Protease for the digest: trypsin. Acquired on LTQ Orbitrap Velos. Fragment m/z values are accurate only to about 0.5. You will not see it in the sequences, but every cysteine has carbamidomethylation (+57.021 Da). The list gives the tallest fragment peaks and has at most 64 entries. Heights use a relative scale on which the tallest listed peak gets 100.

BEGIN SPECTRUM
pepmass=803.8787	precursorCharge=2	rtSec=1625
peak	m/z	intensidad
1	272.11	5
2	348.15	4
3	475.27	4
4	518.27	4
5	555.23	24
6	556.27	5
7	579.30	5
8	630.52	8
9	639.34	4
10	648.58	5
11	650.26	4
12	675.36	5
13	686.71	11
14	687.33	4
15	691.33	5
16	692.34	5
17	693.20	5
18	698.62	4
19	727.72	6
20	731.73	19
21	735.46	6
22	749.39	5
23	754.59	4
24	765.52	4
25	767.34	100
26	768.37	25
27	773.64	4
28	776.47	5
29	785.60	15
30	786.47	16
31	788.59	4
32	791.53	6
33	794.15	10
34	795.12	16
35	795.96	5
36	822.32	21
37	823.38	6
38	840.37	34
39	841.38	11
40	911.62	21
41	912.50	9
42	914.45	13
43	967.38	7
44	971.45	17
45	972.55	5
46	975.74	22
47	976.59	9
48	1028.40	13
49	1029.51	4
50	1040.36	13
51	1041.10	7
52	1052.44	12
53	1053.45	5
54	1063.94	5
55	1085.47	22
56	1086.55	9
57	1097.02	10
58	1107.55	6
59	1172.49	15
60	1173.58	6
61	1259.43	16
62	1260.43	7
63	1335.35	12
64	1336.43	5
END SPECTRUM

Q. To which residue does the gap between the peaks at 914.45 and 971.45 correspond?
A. Delta = 57.00; match: glycine (G) (residue mass 57.02).

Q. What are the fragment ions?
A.
272.11 y2
348.15 b3
555.23 y5
556.27 y5 13C
579.30 b6
675.36 b8-H2O
686.71 y14^2
693.20 b8
749.39 y7-H2O
767.34 y7
795.12 prec-H2O^2
822.32 b9-H2O
840.37 b9
841.38 b9 13C
914.45 y8
971.45 y9
972.55 y9 13C
1028.40 y10
1029.51 y10 13C
1052.44 b11
1053.45 b11 13C
1085.47 y11
1086.55 y11 13C
1172.49 y12
1173.58 y12 13C
1259.43 y13
1260.43 y13 13C

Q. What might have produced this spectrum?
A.
- AYLSSGGGFPDGPEPR (prob. 0.99)